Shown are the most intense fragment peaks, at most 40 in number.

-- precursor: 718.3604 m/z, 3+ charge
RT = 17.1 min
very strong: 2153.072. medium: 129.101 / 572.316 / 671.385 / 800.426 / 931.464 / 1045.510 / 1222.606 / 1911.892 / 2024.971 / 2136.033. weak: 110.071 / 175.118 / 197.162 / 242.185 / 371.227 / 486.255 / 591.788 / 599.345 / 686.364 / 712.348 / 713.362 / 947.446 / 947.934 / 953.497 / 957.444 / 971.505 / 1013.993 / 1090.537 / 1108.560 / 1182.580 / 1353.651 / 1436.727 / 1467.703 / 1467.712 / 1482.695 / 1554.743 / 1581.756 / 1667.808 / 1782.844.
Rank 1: KLEDLSPSTHNMEVPNVSR
Est. probability: 0.99
Runners-up: none
Mods: none | Calculated monoisotopic mass: 2152.0583 Da | Precursor mass error: +0.5 ppm | Share of listed intensity explained: 88% | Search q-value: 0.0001 | Order not fixed by the main ion series: P7-T9, P15-S18
Assignments: 175.118 y(1); 572.316 y(5); 671.385 y(6); 800.426 y(7); 931.464 y(8); 1045.510 y(9); 1182.580 y(10); 591.788 y(10)++; 1467.703 y(13); 1554.743 y(14); 1667.808 y(15); 1782.844 y(16); 1911.892 y(17); 2024.971 y(18); 242.185 b(2); 371.227 b(3); 486.255 b(4); 599.345 b(5); 686.364 b(6); 971.505 b(9); 1108.560 b(10); 1222.606 b(11); 1353.651 b(12); 1482.695 b(13); 1581.756 b(14); 947.446 y(17)-H2O++; 947.934 y(17)-NH3++; 953.497 b(9)-H2O; 1090.537 b(10)-H2O; 712.348 p-H2O+++; 2153.072 p; 110.071 imm. H

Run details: Sample conditions: organism: Schwanniomyces etchellsii; strain: CECT 11406; material: yeast cells. Protease: trypsin. Source instrument: TripleTOF 6600+.